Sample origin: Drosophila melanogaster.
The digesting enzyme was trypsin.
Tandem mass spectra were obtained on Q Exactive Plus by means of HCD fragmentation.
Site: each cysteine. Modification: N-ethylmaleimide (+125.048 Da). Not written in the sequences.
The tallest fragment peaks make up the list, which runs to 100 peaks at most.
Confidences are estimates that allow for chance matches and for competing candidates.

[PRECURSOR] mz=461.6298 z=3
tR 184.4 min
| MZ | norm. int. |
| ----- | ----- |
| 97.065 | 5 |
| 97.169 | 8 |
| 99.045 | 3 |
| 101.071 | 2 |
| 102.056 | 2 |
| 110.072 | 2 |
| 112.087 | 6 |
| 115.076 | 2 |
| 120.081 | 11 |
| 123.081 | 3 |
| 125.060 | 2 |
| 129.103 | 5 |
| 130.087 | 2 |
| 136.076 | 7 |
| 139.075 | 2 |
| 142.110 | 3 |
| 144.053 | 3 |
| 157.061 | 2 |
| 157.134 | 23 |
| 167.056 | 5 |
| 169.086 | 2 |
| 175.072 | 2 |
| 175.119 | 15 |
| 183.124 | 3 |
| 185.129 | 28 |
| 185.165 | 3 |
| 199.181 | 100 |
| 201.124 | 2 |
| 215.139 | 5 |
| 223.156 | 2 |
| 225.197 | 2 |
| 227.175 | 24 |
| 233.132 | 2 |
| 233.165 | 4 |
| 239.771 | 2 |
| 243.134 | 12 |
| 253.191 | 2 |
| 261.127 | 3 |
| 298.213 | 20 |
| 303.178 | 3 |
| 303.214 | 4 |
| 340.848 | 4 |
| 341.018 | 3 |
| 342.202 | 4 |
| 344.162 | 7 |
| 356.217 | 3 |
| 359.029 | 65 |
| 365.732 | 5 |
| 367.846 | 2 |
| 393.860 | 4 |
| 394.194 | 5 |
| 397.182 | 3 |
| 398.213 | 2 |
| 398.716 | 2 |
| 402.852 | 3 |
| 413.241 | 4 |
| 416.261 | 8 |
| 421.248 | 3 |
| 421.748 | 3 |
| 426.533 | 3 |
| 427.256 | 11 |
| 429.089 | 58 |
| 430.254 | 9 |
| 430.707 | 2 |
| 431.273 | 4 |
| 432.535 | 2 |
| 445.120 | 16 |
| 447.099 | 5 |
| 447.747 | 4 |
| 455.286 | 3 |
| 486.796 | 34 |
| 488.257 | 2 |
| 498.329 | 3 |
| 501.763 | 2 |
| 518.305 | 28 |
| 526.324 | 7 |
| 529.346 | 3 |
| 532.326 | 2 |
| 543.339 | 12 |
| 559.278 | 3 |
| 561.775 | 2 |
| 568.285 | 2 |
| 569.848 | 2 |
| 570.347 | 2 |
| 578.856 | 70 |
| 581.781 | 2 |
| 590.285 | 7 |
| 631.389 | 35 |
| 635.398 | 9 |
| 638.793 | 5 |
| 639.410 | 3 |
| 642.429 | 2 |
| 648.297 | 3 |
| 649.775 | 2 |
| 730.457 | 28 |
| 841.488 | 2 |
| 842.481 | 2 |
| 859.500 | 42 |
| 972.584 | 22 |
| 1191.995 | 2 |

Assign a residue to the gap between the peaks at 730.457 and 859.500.
That is a gap of 129.043, so it matches glutamate (E) (residue mass 129.043).

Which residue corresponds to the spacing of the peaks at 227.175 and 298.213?
A gap of 71.038 fits alanine (A), residue mass 71.037.

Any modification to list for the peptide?
No modifications to list.

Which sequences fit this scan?
LIALIEVLSQKR - 99%

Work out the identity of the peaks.
imm. Q (101.07); imm. E (102.06); imm. R-NH3 (112.09); internal IA-CO (157.13); y1 (175.12); internal IA (185.13); a2 (199.18); internal LS (201.12); internal IE-CO (215.14); b2 (227.18); internal IE (243.13); b3 (298.21); y2 (303.21); internal IEV (342.20); internal LIE (356.22); y6++ (365.73); y7-H2O++ (421.25); y7-H2O++ M+1 (421.75); internal ALIE (427.26); y7++ (430.25); y3 (431.27); internal LIEV (455.29); y8++ (486.80); y4 (518.31); y9++ (543.34); y10-H2O++ (569.85); y10-NH3++ (570.35); y10++ (578.86); y5 (631.39); y11++ (635.40); y6 (730.46); y7-H2O (841.49); y7-NH3 (842.48); y7 (859.50); y8 (972.58)

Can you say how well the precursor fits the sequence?
From the calculated m/z, 461.6292, an error of +1.4 ppm follows.